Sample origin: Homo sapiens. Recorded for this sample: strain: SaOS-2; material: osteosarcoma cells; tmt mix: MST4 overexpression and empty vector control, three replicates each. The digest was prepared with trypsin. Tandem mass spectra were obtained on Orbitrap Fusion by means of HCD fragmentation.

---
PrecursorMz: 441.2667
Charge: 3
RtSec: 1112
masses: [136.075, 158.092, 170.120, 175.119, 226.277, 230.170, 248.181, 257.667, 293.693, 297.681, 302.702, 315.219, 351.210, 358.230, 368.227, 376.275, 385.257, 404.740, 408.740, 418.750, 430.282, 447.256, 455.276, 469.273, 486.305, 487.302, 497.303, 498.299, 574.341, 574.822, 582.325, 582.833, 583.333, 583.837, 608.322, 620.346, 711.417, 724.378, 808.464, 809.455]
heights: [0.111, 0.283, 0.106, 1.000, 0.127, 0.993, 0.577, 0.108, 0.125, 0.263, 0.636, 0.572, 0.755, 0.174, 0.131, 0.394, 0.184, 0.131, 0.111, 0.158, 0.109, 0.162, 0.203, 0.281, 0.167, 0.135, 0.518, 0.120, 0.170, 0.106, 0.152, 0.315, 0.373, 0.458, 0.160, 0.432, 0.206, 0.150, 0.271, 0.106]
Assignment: (tmt)-QRPPQTPLR, 99%
Modifications: a TMT 6/10/11-plex tag on the N-terminus
Chemical formula: C55[13C]4H101N18[15N]O15
Calculated monoisotopic mass: 1320.7829 Da
Precursor mass error: -3.5 ppm
Matched intensity: 44%
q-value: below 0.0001
Protein match: Constitutive coactivator of PPAR-gamma-like protein 1 (FAM120A, Q9NZB2)
Taxon: Homo sapiens
Precursor neutral mass: 1320.778 Da
Order not shown by the fragments: P4-Q5, P7-L8
Ion assignments: 175.119 (y1), 385.257 (y3), 486.305 (y4), 711.417 (y6), 808.464 (y7), 404.740 (y7++), 358.230 (b1), 257.667 (b2++), 418.750 (b5++), 469.273 (b6++), 574.341 (b8++), 158.092 (y1-NH3), 368.227 (y3-NH3), 497.303 (b2-NH3), 297.681 (b3-NH3++), 230.170 (whole tag)